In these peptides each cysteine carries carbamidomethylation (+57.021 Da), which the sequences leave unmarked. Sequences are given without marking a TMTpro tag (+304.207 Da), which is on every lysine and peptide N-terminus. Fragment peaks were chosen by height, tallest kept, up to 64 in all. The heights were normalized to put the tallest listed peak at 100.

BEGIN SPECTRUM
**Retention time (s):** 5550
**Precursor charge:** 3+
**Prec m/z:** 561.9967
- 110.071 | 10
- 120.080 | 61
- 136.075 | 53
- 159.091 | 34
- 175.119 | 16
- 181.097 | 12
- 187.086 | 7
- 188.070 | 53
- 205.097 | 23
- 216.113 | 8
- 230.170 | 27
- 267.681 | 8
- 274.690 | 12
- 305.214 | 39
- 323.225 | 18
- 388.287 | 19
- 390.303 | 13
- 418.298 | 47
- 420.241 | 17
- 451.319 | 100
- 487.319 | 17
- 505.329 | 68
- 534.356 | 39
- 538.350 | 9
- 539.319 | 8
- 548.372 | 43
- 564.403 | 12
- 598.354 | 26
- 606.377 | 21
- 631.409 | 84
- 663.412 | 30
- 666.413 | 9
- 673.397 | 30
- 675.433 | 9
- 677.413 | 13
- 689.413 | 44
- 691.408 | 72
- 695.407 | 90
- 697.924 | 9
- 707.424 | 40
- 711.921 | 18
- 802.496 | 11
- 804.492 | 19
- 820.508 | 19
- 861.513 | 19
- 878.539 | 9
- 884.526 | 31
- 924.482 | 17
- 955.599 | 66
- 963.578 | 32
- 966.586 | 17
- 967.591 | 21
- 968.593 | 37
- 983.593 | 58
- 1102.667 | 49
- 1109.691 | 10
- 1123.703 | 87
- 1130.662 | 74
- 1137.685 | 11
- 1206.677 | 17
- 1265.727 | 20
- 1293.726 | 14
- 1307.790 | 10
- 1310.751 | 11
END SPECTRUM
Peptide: ISWLGQPM(+15.99)K (near certain, 99%)
PTMs: oxidation on M8
Intensity explained: 38%
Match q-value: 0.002
Protein match: DNA (cytosine-5)-methyltransferase 1 (Dnmt1, P13864)
Observed mass: 1682.968 Da
Residues whose order the peaks leave open: none
What each peak is: 451.319 is y1, 598.354 is y2, 695.407 is y3, 418.298 is b1, 505.329 is b2, 691.408 is b3, 804.492 is b4, 861.513 is b5, 534.356 is y2-CH4SO, 631.409 is y3-CH4SO, 487.319 is b2-H2O, 673.397 is b3-H2O, 390.303 is a1, 663.412 is a3, 159.091 is imm W, 305.214 is cleaved tag

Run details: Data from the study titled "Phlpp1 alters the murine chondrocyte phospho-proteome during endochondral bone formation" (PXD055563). Organism of origin: Mus musculus. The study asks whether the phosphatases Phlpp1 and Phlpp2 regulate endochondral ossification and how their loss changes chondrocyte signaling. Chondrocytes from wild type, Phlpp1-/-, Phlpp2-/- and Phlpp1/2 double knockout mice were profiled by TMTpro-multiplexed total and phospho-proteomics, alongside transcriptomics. The sample: material: chondrocytes; extract: total protein (unenriched); fraction: 11. The enzyme used for digestion was trypsin. Instrument used: Orbitrap Fusion Lumos.